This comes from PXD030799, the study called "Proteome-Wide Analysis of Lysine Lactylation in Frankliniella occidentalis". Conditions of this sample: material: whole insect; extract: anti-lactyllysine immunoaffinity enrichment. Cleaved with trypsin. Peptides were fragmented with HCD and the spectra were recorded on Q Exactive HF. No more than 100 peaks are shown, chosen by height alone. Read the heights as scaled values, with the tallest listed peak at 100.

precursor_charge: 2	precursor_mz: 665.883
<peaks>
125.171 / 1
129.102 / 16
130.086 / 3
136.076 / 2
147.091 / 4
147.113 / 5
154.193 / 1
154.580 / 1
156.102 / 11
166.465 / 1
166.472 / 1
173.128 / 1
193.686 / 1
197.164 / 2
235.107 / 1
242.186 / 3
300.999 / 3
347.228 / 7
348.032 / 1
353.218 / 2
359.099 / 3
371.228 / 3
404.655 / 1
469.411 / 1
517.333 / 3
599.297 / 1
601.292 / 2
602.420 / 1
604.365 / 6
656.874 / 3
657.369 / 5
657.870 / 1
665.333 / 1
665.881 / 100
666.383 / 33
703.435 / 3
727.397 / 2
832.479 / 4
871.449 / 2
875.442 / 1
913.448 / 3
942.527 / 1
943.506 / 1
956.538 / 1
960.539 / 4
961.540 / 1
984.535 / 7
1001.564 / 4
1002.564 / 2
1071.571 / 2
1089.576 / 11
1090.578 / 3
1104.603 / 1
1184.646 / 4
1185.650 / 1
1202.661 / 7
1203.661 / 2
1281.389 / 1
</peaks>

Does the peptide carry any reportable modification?
Yes - lactylation on K10.

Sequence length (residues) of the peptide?
Length: 11 residues.

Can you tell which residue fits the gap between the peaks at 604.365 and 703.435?
Peak-to-peak difference 99.070; matches valine (V), residue mass 99.068.

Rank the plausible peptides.
KLEQEVSGLK[Lactyl]K, probability 0.90

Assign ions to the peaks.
{"129.102": "y1-H2O", "130.086": "y1-NH3", "147.113": "y1", "242.186": "b2", "347.228": "y2", "353.218": "b3-H2O", "371.228": "b3", "517.333": "y4", "604.365": "y5", "656.874": "parent-H2O^2+", "657.369": "parent-NH3^2+", "657.870": "parent-NH3^2+ isotope", "665.881": "parent^2+", "666.383": "parent^2+ isotope", "703.435": "y6", "727.397": "b6", "832.479": "y7", "871.449": "b8", "942.527": "y8-H2O", "943.506": "y8-NH3", "956.538": "a9", "960.539": "y8", "961.540": "y8 isotope", "984.535": "b9", "1071.571": "y9-H2O", "1089.576": "y9", "1090.578": "y9 isotope", "1184.646": "b10", "1185.650": "b10 isotope", "1202.661": "y10", "1203.661": "y10 isotope"}

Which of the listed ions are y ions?
y1, y2, y4, y5, y6, y7, y8, y9 and y10.

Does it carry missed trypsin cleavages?
1 left uncut: after K1.

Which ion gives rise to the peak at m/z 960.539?
The ion y8 accounts for m/z 960.539: the last 8 residues (QEVSGLKK), charge 1+.

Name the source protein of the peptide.
Myosin heavy chain, muscle isoform X5 (LOC113201709, A0A9C6XQK9, Frankliniella occidentalis), residues 948 to 958 (shared; other genes: 1).